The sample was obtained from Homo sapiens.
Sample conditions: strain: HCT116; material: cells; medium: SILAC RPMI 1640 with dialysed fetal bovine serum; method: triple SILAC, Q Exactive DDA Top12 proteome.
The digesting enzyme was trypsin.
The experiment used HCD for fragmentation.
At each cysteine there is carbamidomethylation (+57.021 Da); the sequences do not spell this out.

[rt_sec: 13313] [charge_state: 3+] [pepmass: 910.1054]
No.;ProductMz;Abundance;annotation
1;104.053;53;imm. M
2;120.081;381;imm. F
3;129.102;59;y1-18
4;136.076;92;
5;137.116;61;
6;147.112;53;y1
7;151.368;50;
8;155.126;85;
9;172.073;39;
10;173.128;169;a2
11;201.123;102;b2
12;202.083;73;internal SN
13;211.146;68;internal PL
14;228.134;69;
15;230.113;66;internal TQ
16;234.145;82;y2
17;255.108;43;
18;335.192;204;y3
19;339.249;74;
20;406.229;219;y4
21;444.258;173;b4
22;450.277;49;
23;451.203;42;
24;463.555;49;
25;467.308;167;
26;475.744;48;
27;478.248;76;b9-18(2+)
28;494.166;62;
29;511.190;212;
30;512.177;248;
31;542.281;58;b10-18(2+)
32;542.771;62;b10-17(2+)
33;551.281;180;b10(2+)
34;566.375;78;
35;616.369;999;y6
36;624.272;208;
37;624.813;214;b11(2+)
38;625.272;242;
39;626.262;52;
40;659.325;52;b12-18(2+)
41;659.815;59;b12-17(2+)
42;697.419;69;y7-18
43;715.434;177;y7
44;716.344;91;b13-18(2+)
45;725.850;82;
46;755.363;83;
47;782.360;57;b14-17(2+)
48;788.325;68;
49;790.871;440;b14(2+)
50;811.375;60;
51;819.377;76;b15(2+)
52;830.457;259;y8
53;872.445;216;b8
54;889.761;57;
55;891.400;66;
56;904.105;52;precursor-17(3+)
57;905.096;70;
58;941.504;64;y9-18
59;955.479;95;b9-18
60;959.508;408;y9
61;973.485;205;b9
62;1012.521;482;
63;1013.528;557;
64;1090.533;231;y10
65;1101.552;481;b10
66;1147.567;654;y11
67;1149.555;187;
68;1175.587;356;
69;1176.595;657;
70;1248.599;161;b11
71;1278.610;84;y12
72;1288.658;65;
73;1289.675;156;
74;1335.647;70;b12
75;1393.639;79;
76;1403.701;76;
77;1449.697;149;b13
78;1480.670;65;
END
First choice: SLSRPTTETQFSNMGMEDVPLATSK isolated at M+1, highly likely, 90%
Modifications: none
Theoretical neutral mass: 2726.2891 Da
Share of listed intensity explained: 59%
Bond coverage: 18 of 24
Protein: Spermatogenesis-associated serine-rich protein 2 (SPATS2, Q86XZ4)
Location: 208-232
Taxon: Homo sapiens
Measured neutral mass: 2727.294 Da (M+1 peak)